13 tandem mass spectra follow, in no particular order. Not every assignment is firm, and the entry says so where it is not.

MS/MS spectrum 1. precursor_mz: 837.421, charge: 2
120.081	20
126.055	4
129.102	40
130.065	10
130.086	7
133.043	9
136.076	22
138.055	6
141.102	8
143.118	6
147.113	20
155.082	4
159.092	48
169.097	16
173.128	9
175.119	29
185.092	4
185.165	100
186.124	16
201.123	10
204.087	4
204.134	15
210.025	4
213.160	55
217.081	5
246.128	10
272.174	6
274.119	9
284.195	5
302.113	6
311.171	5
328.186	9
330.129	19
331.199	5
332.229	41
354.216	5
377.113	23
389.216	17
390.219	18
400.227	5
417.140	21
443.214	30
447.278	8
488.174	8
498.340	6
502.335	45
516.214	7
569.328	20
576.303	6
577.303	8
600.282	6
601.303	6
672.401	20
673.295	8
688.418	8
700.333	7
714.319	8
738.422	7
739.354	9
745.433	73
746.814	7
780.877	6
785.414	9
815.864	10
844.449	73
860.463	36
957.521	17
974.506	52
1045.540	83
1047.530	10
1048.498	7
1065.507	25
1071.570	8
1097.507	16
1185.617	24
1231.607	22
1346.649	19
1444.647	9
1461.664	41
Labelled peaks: [(147.113, "y1 +K"), (332.229, "y2 +K[Carbamidomethyl]"), (502.335, "y4 +GL"), (688.418, "y5 +W"), (745.433, "y6 +G"), (860.463, "y7 +D"), (974.506, "y8 +N"), (1045.540, "y9 +A"), (1346.649, "y11 +DW"), (1461.664, "y12 +D"), (780.877, "y13++ +V"), (213.160, "b2 +IV"), (328.186, "b3 +D"), (443.214, "b4 +D"), (700.333, "b6 +WA"), (129.102, "y1-H2O"), (130.086, "y1-NH3"), (1444.647, "y12-NH3"), (185.165, "a2"), (274.119, "int. DW-CO"), (302.113, "int. DW"), (330.129, "int. VDD"), (417.140, "int. DDW"), (488.174, "int. DDWA"), (159.092, "immonium W")]
Proposed sequence: IVDDWANDGWGLK[Carbamidomethyl]K (likely)

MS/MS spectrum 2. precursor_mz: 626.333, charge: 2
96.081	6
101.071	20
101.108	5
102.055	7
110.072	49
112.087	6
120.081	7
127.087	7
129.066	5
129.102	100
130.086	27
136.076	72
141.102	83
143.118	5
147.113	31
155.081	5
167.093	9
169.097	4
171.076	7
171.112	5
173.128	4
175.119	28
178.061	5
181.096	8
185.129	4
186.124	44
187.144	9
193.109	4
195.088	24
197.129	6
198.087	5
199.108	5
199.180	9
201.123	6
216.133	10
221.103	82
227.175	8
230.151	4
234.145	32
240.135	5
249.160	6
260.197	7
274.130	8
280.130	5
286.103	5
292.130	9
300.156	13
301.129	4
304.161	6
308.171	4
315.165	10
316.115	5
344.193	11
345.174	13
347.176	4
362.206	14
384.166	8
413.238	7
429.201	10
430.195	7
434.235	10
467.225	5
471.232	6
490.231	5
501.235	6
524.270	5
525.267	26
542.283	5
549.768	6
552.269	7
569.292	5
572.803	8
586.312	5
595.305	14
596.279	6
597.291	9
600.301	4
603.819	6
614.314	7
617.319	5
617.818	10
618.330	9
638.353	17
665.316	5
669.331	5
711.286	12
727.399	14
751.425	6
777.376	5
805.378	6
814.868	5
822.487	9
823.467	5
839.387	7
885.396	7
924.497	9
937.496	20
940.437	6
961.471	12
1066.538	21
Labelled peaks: [(147.113, "y1 +K"), (234.145, "y2 +S"), (362.206, "y3 +Q"), (525.267, "y4 +Y"), (638.353, "y5 +L"), (751.425, "y6 +L"), (822.487, "y7 +A"), (937.496, "y8 +D"), (1066.538, "y9 +E"), (186.124, "b1 +[Carbamidomethyl]-K"), (315.165, "b2 +E"), (430.195, "b3 +D"), (501.235, "b4 +A"), (614.314, "b5 +L"), (727.399, "b6 +L"), (129.102, "y1-H2O"), (130.086, "y1-NH3"), (216.133, "y2-H2O"), (344.193, "y3-H2O"), (345.174, "y3-NH3"), (597.291, "b5-NH3"), (617.319, "parent-H2O++"), (617.818, "parent-NH3++"), (300.156, "int. DAL"), (316.115, "int. EDA"), (413.238, "int. DALL"), (429.201, "int. EDAL"), (101.071, "immonium Q"), (101.108, "immonium K"), (102.055, "immonium E"), (136.076, "immonium Y")]
Proposed sequence: [Carbamidomethyl]-KEDALLYQSK (possible) / K[Carbamidomethyl]EDALLYQSK (unlikely)
These differ only in where the modification sits.

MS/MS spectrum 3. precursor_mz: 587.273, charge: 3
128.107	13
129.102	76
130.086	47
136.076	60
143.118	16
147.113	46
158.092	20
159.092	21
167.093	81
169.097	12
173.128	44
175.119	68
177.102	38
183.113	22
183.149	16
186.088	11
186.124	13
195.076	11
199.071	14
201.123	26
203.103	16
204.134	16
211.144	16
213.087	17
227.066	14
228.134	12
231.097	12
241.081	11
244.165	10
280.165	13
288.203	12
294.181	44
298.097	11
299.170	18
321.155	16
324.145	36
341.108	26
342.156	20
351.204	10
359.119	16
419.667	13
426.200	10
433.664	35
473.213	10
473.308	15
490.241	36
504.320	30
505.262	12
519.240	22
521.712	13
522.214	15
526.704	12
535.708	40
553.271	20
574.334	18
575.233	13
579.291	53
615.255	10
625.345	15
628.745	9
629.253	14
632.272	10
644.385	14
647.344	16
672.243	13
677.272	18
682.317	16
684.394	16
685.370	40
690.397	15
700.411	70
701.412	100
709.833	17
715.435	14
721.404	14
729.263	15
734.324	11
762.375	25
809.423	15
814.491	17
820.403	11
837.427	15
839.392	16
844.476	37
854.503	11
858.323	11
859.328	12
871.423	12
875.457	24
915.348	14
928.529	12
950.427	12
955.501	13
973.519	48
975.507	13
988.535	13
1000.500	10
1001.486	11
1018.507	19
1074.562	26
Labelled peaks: [(147.113, "y1 +K"), (294.181, "y2 +F"), (204.134, "y3++ +I"), (504.320, "y4 +P"), (690.397, "y5 +W"), (955.501, "y7 +AH[Carbamidomethyl]"), (709.833, "y11++"), (519.240, "y12+++ +H"), (342.156, "b3 +GFH"), (535.708, "b9++"), (628.745, "b10++ +W"), (677.272, "b11++ +P"), (129.102, "y1-H2O"), (130.086, "y1-NH3"), (324.145, "b3-H2O"), (858.323, "b8-H2O"), (526.704, "b9-H2O++"), (177.102, "a2"), (159.092, "immonium W"), (629.253, "b10++ isotope")]
Proposed sequence: GFHC[Carbamidomethyl]ESSAH[Carbamidomethyl]WPIFK (likely)

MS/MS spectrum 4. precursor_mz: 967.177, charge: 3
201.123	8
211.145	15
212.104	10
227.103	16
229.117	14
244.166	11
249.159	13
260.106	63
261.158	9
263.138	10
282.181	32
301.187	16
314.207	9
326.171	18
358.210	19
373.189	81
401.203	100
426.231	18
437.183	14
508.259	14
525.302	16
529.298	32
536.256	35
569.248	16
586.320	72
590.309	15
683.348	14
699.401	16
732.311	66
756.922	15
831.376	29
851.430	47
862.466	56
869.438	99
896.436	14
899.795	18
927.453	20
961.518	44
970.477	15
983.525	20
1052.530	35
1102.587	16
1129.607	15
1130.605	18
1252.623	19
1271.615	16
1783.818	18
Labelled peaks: [(401.203, "y4"), (529.298, "y5 +K"), (586.320, "y6 +G"), (699.401, "y7 +L"), (862.466, "y8 +Y"), (260.106, "b2 +VC[Carbamidomethyl]"), (373.189, "b3 +L"), (536.256, "b4 +Y"), (508.259, "a4"), (314.207, "int. VTL"), (326.171, "int. PLD"), (426.231, "int. PAVSA"), (437.183, "int. C[Carbamidomethyl]LY"), (525.302, "int. PAVSAV")]
Proposed sequence: VC[Carbamidomethyl]LYPAVSAVYGNTEVTLVYLGKPLDG as its M+1 isotope (probable)

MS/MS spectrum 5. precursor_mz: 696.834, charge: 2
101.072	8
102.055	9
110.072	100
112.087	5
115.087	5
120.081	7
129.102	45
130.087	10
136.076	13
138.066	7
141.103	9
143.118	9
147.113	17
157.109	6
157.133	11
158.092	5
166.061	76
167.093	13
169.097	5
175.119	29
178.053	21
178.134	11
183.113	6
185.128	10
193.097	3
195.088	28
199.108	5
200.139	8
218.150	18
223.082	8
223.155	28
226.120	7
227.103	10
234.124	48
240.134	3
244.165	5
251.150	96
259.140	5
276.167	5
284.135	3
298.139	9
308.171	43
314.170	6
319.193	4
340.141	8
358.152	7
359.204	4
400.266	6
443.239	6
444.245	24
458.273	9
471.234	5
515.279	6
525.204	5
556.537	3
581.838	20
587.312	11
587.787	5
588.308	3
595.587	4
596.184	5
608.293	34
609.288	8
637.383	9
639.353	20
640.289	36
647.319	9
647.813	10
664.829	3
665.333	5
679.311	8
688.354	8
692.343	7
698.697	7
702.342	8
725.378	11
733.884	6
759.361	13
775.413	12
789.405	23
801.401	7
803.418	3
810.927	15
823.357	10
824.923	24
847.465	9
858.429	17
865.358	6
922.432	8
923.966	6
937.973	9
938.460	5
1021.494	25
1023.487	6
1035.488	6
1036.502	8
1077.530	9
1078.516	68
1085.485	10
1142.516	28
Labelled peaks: [(175.119, "y1 +R"), (276.167, "y2 +T"), (823.357, "y6"), (922.432, "y7 +V"), (1085.485, "y8 +Y"), (1142.516, "y9 +G"), (640.289, "y10++ +H"), (251.150, "b2 +IH"), (308.171, "b3 +G"), (471.234, "b4 +Y"), (157.109, "y1-H2O"), (158.092, "y1-NH3"), (259.140, "y2-NH3"), (359.204, "y3-CH4SO"), (458.273, "y4-CH4SO"), (587.312, "y5-CH4SO"), (759.361, "y6-CH4SO"), (858.429, "y7-CH4SO"), (1021.494, "y8-CH4SO"), (1078.516, "y9-CH4SO"), (608.293, "y10-CH4SO++"), (223.155, "a2"), (443.239, "a4"), (664.829, "parent-CH4SO++"), (358.152, "int. HGY"), (102.055, "immonium E"), (110.072, "immonium H"), (112.087, "immonium R-NH3"), (136.076, "immonium Y")]
Proposed sequence: IHGYVD[Carbamidomethyl]EVM[Oxidation]TR (possible) / IHGYVDE[Carbamidomethyl]VM[Oxidation]TR (unlikely)
These differ only in where the modification sits.

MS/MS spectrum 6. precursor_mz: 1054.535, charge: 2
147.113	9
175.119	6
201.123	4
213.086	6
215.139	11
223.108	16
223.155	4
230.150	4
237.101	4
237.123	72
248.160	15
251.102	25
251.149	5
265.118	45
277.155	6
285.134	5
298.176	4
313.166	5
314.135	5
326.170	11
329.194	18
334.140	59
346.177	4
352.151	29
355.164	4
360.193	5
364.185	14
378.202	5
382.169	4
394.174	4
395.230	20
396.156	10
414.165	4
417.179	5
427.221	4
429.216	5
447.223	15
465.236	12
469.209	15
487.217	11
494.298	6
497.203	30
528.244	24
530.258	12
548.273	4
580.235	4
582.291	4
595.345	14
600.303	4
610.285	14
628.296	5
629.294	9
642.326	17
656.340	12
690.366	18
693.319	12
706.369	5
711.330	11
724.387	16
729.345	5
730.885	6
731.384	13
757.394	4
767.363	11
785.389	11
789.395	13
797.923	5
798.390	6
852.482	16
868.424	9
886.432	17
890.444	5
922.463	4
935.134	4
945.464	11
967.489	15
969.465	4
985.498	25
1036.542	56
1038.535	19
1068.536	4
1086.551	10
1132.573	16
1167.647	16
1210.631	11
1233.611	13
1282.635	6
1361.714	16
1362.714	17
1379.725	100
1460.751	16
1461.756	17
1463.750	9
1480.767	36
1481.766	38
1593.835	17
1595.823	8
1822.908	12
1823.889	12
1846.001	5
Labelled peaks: [(147.113, "y1 +K"), (248.160, "y2 +T"), (395.230, "y3 +F"), (494.298, "y4 +V"), (595.345, "y5 +T"), (724.387, "y6 +E"), (852.482, "y7 +K"), (1167.647, "y9 +LW[Oxidation]"), (1379.725, "y11 +PD"), (690.366, "y11++"), (1480.767, "y12 +T"), (1593.835, "y13 +L"), (265.118, "b2 +TY"), (352.151, "b3 +S"), (628.296, "b5 +YL"), (729.345, "b6 +T"), (230.150, "y2-H2O"), (378.202, "y3-NH3"), (706.369, "y6-H2O"), (1036.542, "y8-H2O"), (1361.714, "y11-H2O"), (1463.750, "y12-NH3"), (334.140, "b3-H2O"), (497.203, "b4-H2O"), (610.285, "b5-H2O"), (711.330, "b6-H2O"), (237.123, "a2"), (600.303, "a5"), (201.123, "int. TV"), (213.086, "int. PD"), (215.139, "int. LT"), (223.108, "int. YS-CO"), (251.102, "int. YS"), (277.155, "int. YL"), (314.135, "int. TPD"), (326.170, "int. PDL"), (346.177, "int. SYL-H2O"), (364.185, "int. SYL"), (396.156, "int. YSY-H2O"), (414.165, "int. YSY"), (427.221, "int. LTPD"), (465.236, "int. SYLT"), (528.244, "int. PDLW[Oxidation]"), (656.340, "int. PDLW[Oxidation]K"), (1362.714, "y11-H2O isotope"), (1481.766, "y12 isotope")]
Proposed sequence: TYSYLTPDLW[Oxidation]KETVFTK (likely)

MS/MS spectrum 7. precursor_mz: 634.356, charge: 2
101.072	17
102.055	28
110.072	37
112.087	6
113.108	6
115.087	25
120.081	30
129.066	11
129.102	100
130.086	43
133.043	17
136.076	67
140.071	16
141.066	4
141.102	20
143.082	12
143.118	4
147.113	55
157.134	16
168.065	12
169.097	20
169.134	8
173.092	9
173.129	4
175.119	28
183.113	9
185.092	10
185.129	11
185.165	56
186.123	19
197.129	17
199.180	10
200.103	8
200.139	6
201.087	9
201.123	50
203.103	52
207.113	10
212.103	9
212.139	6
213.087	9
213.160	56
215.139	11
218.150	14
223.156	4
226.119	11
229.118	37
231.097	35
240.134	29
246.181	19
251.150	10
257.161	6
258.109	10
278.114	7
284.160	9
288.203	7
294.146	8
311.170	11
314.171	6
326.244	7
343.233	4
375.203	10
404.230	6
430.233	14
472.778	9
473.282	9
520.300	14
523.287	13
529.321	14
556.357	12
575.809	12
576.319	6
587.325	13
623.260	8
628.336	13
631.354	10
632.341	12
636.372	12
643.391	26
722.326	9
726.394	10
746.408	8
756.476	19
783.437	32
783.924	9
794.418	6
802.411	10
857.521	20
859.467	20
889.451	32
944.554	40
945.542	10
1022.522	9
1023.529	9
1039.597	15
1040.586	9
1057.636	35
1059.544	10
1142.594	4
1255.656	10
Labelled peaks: [(147.113, "y1 +K"), (246.181, "y2 +V"), (523.287, "y4 +NY"), (636.372, "y5 +I"), (783.437, "y6 +F"), (1039.597, "y8 +AK[Carbamidomethyl]"), (520.300, "y8++"), (229.118, "b2 +VE"), (632.341, "b5 +AK[Carbamidomethyl]F"), (859.467, "b7 +IN"), (430.233, "b7++"), (1022.522, "b8 +Y"), (129.102, "y1-H2O"), (130.086, "y1-NH3"), (201.123, "a2"), (375.203, "int. FIN"), (404.230, "int. AK[Carbamidomethyl]F"), (102.055, "immonium E"), (120.081, "immonium F"), (136.076, "immonium Y"), (1023.529, "b8 isotope")]
Proposed sequence: VEAK[Carbamidomethyl]FINYVK (likely)

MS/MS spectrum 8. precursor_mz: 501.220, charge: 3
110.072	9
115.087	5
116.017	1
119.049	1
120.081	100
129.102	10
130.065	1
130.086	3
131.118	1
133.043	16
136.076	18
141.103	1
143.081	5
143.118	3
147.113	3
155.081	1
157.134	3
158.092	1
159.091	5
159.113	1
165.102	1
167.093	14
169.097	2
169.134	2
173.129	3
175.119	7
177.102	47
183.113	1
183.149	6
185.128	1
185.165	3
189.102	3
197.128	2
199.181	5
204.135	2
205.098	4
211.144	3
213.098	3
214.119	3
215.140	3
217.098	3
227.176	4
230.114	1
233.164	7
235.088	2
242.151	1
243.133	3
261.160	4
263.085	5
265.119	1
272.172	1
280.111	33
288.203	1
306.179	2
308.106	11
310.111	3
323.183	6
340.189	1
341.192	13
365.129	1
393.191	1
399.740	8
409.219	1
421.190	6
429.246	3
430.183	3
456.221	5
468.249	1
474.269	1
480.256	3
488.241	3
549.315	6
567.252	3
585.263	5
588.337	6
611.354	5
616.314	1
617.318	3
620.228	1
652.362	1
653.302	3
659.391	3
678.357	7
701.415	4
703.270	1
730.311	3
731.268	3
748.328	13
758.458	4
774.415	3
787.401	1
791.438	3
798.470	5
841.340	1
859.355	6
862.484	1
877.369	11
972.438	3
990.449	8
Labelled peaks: [(147.113, "y1 +K"), (341.192, "y2 +H[Carbamidomethyl]"), (456.221, "y3 +D"), (585.263, "y4 +E"), (748.328, "y5 +Y"), (877.369, "y6 +E"), (990.449, "y7 +L"), (205.098, "b2 +GF"), (365.129, "b3 +C[Carbamidomethyl]"), (129.102, "y1-H2O"), (130.086, "y1-NH3"), (323.183, "y2-H2O"), (567.252, "y4-H2O"), (730.311, "y5-H2O"), (859.355, "y6-H2O"), (430.183, "y6-H2O++"), (972.438, "y7-H2O"), (177.102, "a2"), (215.140, "int. LE-CO"), (233.164, "int. FL-CO"), (243.133, "int. LE"), (261.160, "int. FL"), (280.111, "int. FC[Carbamidomethyl]-CO"), (308.106, "int. FC[Carbamidomethyl]"), (421.190, "int. C[Carbamidomethyl]FL"), (110.072, "immonium H"), (120.081, "immonium F"), (133.043, "immonium C(cam)"), (136.076, "immonium Y")]
Proposed sequence: GFC[Carbamidomethyl]FLEYEDH[Carbamidomethyl]K (likely)

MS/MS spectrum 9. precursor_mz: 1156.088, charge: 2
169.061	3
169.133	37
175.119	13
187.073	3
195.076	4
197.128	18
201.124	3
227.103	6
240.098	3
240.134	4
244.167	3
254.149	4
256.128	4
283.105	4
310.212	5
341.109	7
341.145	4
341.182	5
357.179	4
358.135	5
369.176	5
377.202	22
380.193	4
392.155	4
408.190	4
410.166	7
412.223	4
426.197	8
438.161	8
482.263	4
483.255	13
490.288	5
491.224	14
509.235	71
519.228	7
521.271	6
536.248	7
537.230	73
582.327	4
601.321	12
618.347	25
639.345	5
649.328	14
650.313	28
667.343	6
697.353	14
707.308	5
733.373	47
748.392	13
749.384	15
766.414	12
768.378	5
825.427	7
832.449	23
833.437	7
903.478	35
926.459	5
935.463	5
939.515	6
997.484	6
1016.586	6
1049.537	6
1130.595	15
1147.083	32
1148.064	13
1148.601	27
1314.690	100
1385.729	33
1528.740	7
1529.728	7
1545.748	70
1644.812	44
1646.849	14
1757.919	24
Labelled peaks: [(377.202, "y3 +TEK"), (490.288, "y4 +L"), (618.347, "y5 +Q"), (733.373, "y6 +D"), (832.449, "y7 +V"), (903.478, "y8 +A"), (1130.595, "y10 +NI"), (1314.690, "y12 +PS"), (1385.729, "y13 +A"), (1545.748, "y14 +C[Carbamidomethyl]"), (1644.812, "y15 +V"), (1757.919, "y16 +L"), (358.135, "b4"), (667.343, "b7 +PVL"), (766.414, "b8 +V"), (997.484, "b10 +C[Carbamidomethyl]A"), (601.321, "y5-NH3"), (1528.740, "y14-NH3"), (169.061, "b2-NH3"), (283.105, "b3-H2O"), (341.109, "b4-NH3"), (438.161, "b5-NH3"), (536.248, "b6-H2O"), (537.230, "b6-NH3"), (649.328, "b7-H2O"), (650.313, "b7-NH3"), (748.392, "b8-H2O"), (749.384, "b8-NH3"), (639.345, "a7"), (1147.083, "parent-H2O++"), (169.133, "int. PV-CO"), (197.128, "int. PV"), (254.149, "int. GPV"), (256.128, "int. APS"), (310.212, "int. PVL"), (357.179, "int. DQL"), (369.176, "int. N[Deamidated]GPV"), (483.255, "int. PSNIA"), (582.327, "int. PSNIAV")]
Proposed sequence: QGN[Deamidated]GPVLVC[Carbamidomethyl]APSNIAVDQLTEK (confident)

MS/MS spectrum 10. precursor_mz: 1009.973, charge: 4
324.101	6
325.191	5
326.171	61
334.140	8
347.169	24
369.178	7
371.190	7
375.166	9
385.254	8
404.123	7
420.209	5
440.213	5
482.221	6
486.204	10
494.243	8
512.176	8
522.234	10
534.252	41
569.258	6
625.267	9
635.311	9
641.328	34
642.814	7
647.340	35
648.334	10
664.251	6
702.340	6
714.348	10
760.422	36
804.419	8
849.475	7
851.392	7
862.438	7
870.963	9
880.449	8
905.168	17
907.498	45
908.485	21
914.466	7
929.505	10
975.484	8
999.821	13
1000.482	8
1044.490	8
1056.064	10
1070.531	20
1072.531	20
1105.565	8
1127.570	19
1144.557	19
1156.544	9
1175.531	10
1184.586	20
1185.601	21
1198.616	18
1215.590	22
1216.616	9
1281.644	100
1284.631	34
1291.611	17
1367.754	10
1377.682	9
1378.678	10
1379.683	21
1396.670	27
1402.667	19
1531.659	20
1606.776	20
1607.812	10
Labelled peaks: [(420.209, "y4"), (534.252, "y5 +N"), (647.340, "y6 +I"), (760.422, "y7 +I"), (907.498, "y8 +F"), (1070.531, "y9 +Y"), (1127.570, "y10 +G"), (1184.586, "y11 +G"), (1281.644, "y12 +P"), (641.328, "y12++"), (1396.670, "y13 +D"), (512.176, "b4"), (625.267, "b5 +L"), (1378.678, "y13-H2O"), (334.140, "b3-H2O"), (326.171, "int. PLD"), (375.166, "int. PGGY"), (404.123, "int. NEC[Carbamidomethyl]"), (486.204, "int. C[Carbamidomethyl]PLD"), (522.234, "int. PGGYF"), (1379.683, "y13-H2O isotope")]
Proposed sequence: STYC[Carbamidomethyl]LLN[Deamidated]GLTDRDLC[Carbamidomethyl]ELNEC[Carbamidomethyl]PLDPGGYFIINGSEK as its M+2 isotope (possible) / STYC[Carbamidomethyl]LLNGLTDRDLC[Carbamidomethyl]ELNEC[Carbamidomethyl]PLDPGGYFIINGSEK as its M+3 isotope (unlikely) / STYC[Carbamidomethyl]LLNGLTDRDLC[Carbamidomethyl]ELN[Deamidated]EC[Carbamidomethyl]PLDPGGYFIINGSEK as its M+2 isotope (unlikely)
A deamidated peptide is hard to tell from a heavier isotope of the unmodified one.

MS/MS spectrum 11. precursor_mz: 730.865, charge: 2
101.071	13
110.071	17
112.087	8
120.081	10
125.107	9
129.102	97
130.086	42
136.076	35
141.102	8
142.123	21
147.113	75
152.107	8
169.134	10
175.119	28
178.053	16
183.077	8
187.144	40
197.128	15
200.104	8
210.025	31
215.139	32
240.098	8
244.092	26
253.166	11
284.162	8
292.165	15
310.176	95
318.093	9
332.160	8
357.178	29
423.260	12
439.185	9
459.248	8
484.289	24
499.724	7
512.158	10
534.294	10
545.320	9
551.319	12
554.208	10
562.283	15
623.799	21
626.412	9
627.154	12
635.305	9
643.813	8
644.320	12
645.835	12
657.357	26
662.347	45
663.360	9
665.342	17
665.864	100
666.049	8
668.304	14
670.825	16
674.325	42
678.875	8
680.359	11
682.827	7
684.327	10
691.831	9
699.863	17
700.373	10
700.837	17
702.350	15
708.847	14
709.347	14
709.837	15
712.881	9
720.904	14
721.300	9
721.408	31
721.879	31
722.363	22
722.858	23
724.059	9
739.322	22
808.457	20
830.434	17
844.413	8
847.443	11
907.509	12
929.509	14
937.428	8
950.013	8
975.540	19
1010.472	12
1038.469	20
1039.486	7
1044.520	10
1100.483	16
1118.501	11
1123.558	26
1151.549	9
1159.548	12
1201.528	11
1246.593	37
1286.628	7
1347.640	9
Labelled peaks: [(147.113, "y1 +K"), (310.176, "y2 +Y"), (423.260, "y3 +I"), (551.319, "y4 +Q"), (680.359, "y5 +E"), (808.457, "y6 +K"), (1159.548, "y9 +DD[Cation:Na]V"), (1246.593, "y10 +S"), (623.799, "y10++"), (1347.640, "y11 +T"), (674.325, "y11++"), (215.139, "b2 +LT"), (554.208, "b5 +SDD[Cation:Na]"), (1038.469, "b9"), (1151.549, "b10 +I"), (129.102, "y1-H2O"), (130.086, "y1-NH3"), (292.165, "y2-H2O"), (534.294, "y4-NH3"), (662.347, "y5-H2O"), (197.128, "b2-H2O"), (284.162, "b3-H2O"), (187.144, "a2"), (1010.472, "a9"), (1123.558, "a10"), (101.071, "immonium Q"), (136.076, "immonium Y")]
Proposed sequence: LTSDDVKEQIYK + a sodium ion in place of a proton (+21.982 Da) (site open) (probable)

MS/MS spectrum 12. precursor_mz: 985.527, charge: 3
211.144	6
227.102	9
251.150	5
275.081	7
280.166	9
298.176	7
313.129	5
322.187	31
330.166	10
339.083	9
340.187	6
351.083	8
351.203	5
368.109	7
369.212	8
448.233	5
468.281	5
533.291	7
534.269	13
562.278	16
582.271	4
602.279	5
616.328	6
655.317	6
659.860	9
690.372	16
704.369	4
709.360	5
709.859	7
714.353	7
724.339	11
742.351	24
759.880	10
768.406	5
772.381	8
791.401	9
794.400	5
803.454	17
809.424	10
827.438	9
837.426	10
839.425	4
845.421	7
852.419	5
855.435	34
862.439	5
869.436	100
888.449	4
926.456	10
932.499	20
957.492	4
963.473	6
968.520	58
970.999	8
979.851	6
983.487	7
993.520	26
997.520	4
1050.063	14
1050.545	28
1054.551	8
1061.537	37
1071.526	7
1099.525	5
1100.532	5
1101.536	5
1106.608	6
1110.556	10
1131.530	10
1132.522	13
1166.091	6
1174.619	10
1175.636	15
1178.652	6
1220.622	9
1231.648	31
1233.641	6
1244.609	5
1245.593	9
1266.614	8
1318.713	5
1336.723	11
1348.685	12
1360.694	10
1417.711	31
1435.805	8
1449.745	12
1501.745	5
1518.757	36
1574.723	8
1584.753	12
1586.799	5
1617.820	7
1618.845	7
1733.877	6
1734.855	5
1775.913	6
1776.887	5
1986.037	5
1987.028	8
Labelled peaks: [(448.233, "y3 +C[Carbamidomethyl]IR"), (562.278, "y4 +N"), (690.372, "y5 +K"), (803.454, "y6 +L"), (932.499, "y7 +E"), (1061.537, "y8 +E"), (1174.619, "y9 +I"), (1231.648, "y10 +G"), (616.328, "y10++"), (1360.694, "y11 +E"), (1417.711, "y12 +G"), (709.360, "y12++"), (1518.757, "y13 +T"), (759.880, "y13++"), (1617.820, "y14 +V"), (809.424, "y14++"), (1775.913, "y16 +SA"), (888.449, "y16++"), (1986.037, "y18 +PI"), (993.520, "y18++"), (1050.063, "y19++ +I"), (1106.608, "y20++ +I"), (330.166, "b3 +TVE"), (742.351, "b6 +FQH"), (855.435, "b7 +I"), (968.520, "b8 +I"), (533.291, "b9++ +P"), (1178.652, "b10 +I"), (1336.723, "b12 +SA"), (1435.805, "b13 +V"), (1501.745, "y13-NH3"), (724.339, "b6-H2O"), (837.426, "b7-H2O"), (1318.713, "b12-H2O"), (659.860, "b12-H2O++"), (714.353, "a6"), (827.438, "a7"), (211.144, "int. IP"), (251.150, "int. HI"), (275.081, "int. NC[Carbamidomethyl]"), (280.166, "int. PIS-H2O"), (298.176, "int. PIS"), (369.212, "int. PISA"), (468.281, "int. PISAV"), (709.859, "y12++ isotope"), (1987.028, "y18 isotope")]
Proposed sequence: TVEFQHIIPISAVTGEGIEELKNC[Carbamidomethyl]IR as its M+1 isotope (confident)

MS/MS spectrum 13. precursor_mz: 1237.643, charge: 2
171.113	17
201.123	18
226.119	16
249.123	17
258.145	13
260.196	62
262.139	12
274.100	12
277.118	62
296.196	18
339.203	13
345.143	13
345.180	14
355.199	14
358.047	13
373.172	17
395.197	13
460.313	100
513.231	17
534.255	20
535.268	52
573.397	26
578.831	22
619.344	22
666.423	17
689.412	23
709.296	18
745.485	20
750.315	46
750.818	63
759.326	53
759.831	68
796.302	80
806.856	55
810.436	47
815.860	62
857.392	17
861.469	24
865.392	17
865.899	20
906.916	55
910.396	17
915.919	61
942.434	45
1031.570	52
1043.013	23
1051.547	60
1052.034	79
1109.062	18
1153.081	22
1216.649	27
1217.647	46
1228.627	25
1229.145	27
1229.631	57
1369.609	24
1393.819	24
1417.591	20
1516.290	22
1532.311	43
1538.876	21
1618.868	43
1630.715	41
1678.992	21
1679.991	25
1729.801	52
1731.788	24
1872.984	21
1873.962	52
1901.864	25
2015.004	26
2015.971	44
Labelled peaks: [(260.196, "y2 +IK"), (460.313, "y4 +SL"), (573.397, "y5 +I"), (745.485, "y7 +TA"), (1678.992, "y16"), (1872.984, "y18 +GD[Cation:Na]"), (1051.547, "y21++ +ASA"), (1109.062, "y22++ +D"), (171.113, "b2 +AV"), (258.145, "b3 +S"), (373.172, "b4 +D"), (796.302, "b9"), (1630.715, "b17"), (1729.801, "b18 +V"), (1901.864, "b20 +TA"), (513.231, "b6-H2O"), (1228.627, "parent-H2O++"), (1229.145, "parent-NH3++"), (345.143, "int. DASA"), (1679.991, "y16 isotope")]
Proposed sequence: AVSDASAGDYGSAIETLVTAISLIK and a sodium ion in place of a proton (+21.982 Da), position not fixed by the fragments (possible)

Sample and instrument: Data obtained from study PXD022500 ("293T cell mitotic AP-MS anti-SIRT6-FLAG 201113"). Origin (species): Homo sapiens. The sample: strain: HEK293T; material: cells; treatment: paclitaxel (mitotic arrest); time: mitosis; medium: DMEM with 10% fetal bovine serum; extract: anti-FLAG immunoprecipitation, in-gel digest. Cleavage enzyme: trypsin. Which instrument and fragmentation? Q Exactive HF and HCD.